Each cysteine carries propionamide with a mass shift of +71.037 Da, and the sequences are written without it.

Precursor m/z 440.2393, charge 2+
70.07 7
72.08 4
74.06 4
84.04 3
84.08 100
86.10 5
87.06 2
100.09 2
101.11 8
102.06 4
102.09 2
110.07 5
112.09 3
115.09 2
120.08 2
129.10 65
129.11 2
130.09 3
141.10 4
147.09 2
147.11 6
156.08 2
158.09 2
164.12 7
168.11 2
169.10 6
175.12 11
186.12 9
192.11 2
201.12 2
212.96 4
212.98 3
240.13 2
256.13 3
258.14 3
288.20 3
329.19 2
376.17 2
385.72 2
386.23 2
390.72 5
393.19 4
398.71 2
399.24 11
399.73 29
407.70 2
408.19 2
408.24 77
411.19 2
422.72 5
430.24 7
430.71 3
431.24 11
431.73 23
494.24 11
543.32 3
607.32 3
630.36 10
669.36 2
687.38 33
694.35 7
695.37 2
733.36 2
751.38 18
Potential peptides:
1) KGSLTAM[Oxidation]R - 99%
Mods: oxidation on M7; Formula: C35H66N12O12S; Matched intensity: 64%; Bond coverage: 6 of 7; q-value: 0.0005; Source protein: Glutathione S-transferase kappa (GSTK1, A0AAA9TW47); Taxon: Bos taurus
Annotation: 74.06: immonium T | 84.08: immonium K-NH3 | 86.10: immonium L/I | 101.11: a_1 | 112.09: immonium R-NH3 | 129.11: immonium R | 158.09: y_1-NH3 | 168.11: b_2-H2O | 169.10: b_2-NH3 | 175.12: y_1 | 186.12: b_2 | 240.13: int GSL-H2O | 256.13: b_3-NH3 | 258.14: int GSL | 329.19: y_3-CH4SO | 376.17: y_3-NH3 | 393.19: y_3 | 408.24: prec-CH4SO++ | 430.24: y_4-CH4SO | 431.24: prec-H2O++ | 431.73: prec-NH3++ | 494.24: y_4 | 543.32: y_5-CH4SO | 607.32: y_5 | 630.36: y_6-CH4SO | 687.38: y_7-CH4SO | 694.35: y_6 | 733.36: y_7-H2O | 751.38: y_7

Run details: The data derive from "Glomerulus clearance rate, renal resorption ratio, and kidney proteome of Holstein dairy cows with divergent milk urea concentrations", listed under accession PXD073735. The analysed material came from Bos taurus. The sample was digested using trypsin. Mass spectrometer used: Q Exactive HF.